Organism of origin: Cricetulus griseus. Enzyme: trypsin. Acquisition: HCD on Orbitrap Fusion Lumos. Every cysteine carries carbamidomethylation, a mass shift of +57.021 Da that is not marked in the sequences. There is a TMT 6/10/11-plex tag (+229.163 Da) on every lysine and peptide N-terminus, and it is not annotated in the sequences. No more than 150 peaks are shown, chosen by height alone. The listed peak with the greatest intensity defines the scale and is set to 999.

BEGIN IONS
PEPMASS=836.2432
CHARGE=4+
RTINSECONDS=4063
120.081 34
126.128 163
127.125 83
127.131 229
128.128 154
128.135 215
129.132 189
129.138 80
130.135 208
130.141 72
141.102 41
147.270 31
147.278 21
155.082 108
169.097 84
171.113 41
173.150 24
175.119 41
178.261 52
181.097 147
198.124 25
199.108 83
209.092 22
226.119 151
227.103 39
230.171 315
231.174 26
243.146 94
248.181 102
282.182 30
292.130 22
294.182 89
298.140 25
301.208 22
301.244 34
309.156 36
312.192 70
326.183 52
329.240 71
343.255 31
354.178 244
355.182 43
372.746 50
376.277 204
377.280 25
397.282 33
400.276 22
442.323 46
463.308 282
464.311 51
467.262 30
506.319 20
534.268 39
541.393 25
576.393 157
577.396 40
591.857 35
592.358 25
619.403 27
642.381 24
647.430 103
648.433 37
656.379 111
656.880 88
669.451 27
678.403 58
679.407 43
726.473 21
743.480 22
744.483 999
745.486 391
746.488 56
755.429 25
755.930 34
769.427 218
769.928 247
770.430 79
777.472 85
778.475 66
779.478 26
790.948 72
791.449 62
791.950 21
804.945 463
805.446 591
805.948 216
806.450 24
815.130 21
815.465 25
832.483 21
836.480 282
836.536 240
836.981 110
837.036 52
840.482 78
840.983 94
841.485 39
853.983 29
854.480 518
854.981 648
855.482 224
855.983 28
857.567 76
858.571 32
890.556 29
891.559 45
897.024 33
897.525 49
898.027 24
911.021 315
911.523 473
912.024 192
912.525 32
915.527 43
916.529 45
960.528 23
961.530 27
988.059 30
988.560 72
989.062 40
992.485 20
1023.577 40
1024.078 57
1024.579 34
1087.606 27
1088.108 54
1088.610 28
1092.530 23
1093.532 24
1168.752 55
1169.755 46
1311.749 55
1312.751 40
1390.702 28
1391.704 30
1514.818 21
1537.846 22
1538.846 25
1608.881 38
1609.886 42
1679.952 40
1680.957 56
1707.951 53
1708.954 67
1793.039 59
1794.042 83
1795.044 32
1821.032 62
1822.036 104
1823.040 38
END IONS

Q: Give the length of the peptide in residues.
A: A total of 27 residues.

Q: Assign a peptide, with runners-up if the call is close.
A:
  VLVQVREEEPEAVLPGAQPTLIPAISK, 99%

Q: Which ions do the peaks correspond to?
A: 744.48 y5, 854.98 b13^2 iso1, 805.45 b12^2 iso1, 854.48 b13^2, 911.52 b14^2 iso1, 804.95 b12^2, 745.49 y5 iso1, 230.17 whole tag, 911.02 b14^2, 463.31 y2, 769.93 b11^2 iso1, 354.18 int(PGAQ), 127.13 tag reporter, 855.48 b13^2 iso2, 769.43 b11^2, 805.95 b12^2 iso2, 128.14 tag reporter, 130.14 tag reporter, 376.28 y1, 912.02 b14^2 iso2, 129.13 tag reporter, 126.13 tag reporter, 576.39 y3, 128.13 tag reporter, 226.12 int(QP), 181.10 int(PT-18), 656.38 b9^2, 155.08 int(PG), 1822.04 b14 iso1, 647.43 y4, 294.18 int(PTL-18), 656.88 b9^2 iso1, 169.10 int(PA), 199.11 int(PT), 1794.04 a14 iso1, 127.13 tag reporter, 129.14 tag reporter, 770.43 b11^2 iso2, 857.57 y6, 130.14 tag reporter, 329.24 b1, 312.19 int(PTL), 1708.95 b13 iso1, 1821.03 b14, 1793.04 a14, 1024.08 b17^2 iso1, 746.49 y5 iso2, 1680.96 a13 iso1, 1168.75 y9, 1311.75 b9, 1088.11 b18^2 iso1, 1707.95 b13, 464.31 y2 iso1, 372.75 y5^2, 1169.76 y9 iso1, 442.32 b2, 355.18 int(PGAQ) iso1, 1609.89 b12 iso1, 141.10 int(PA-28), 171.11 int(AV), 577.40 y3 iso1, 1679.95 a13, 1312.75 b9 iso1, 1023.58 b17^2, 227.10 int(EP), 1608.88 b12, 1823.04 b14 iso2, 648.43 y4 iso1, 591.86 b8^2, 1024.58 b17^2 iso2, 301.24 a1, 858.57 y6 iso1, 912.53 b14^2 iso3, 1795.04 a14 iso2, 988.06 b16^2, 282.18 int(IPA), 1088.61 b18^2 iso2, 855.98 b13^2 iso3, 669.45 b4, 1087.61 b18^2, 231.17 whole tag iso1, 198.12 int(QP-28), 1538.85 b11 iso1, 298.14 int(PEA), 592.36 b8^2 iso1, 377.28 y1 iso1, 541.39 b3, 806.45 b12^2 iso3, 209.09 int(EP-18), 1537.85 b11, 726.47 y5-18

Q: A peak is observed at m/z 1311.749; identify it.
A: The signal at m/z 1311.749 is annotated b9: the first 9 residues (VLVQVREEE), charge 1+.

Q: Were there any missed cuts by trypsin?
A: Missed after R6; count 1.

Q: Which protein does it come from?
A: Fatty acid synthase (Fasn, G3GXD7), residues 1844 to 1870; number of other genes with the same peptide: 1.